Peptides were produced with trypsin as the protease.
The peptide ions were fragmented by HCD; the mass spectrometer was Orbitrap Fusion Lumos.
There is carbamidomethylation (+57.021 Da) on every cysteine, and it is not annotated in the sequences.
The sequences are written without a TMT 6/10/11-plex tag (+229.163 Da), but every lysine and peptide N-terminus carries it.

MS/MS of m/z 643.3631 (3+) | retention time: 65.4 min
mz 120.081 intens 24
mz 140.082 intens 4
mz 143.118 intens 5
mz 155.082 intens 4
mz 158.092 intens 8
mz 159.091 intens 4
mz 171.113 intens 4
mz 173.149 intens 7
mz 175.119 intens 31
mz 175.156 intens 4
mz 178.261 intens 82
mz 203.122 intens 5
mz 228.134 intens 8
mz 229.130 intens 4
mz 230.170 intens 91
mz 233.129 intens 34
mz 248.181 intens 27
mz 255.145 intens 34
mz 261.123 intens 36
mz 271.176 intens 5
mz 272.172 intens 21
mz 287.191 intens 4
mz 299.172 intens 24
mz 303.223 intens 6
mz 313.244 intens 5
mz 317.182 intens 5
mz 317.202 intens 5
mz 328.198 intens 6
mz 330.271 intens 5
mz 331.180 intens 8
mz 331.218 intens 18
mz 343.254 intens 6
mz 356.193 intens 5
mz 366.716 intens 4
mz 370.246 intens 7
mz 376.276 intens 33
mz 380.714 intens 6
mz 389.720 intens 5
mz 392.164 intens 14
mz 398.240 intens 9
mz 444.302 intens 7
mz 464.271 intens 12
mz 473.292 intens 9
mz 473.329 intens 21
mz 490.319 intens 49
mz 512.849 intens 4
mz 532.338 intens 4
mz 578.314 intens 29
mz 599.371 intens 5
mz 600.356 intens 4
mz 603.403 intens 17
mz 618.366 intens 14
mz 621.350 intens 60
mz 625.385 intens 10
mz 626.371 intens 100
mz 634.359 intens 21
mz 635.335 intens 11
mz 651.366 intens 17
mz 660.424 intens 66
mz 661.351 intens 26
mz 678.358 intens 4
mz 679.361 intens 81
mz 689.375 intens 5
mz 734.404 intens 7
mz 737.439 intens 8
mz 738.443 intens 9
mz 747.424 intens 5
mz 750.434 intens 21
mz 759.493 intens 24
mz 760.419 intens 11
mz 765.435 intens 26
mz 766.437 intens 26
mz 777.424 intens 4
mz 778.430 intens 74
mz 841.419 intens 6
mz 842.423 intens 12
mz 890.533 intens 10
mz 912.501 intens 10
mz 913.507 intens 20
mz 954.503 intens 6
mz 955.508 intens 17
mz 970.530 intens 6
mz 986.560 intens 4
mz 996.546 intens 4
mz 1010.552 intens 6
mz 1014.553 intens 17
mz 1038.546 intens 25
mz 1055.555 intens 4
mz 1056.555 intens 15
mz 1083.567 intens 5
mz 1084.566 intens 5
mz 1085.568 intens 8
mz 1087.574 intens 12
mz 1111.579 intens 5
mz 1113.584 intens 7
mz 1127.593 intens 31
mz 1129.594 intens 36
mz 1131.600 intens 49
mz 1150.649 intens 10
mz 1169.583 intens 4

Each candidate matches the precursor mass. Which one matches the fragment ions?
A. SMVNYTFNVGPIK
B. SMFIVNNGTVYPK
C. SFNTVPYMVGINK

Best fit: C
Ion matches (b and y): 4 for A, 3 for B and 14 for C.

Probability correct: 0.99
Marked peaks:
376.276 y1
490.319 y2
603.403 y3
660.424 y4
759.493 y5
890.533 y6
1150.649 y8
317.202 b1
464.271 b2
578.314 b3
679.361 b4
778.430 b5
1038.546 b7
1169.583 b8
473.292 y2-NH3
661.351 b4-H2O
760.419 b5-H2O
651.366 a4
750.434 a5
1010.552 a7
392.164 int(PYM)
120.081 imm. F
230.170 whole tag
Likely also present: TLSSFFTPR, 2+, precursor 642.86. Ions: y1 175.119, y2 272.172, b2 444.302, b4 618.366, b5 765.435, y7 841.419, b6 912.501, y8 954.503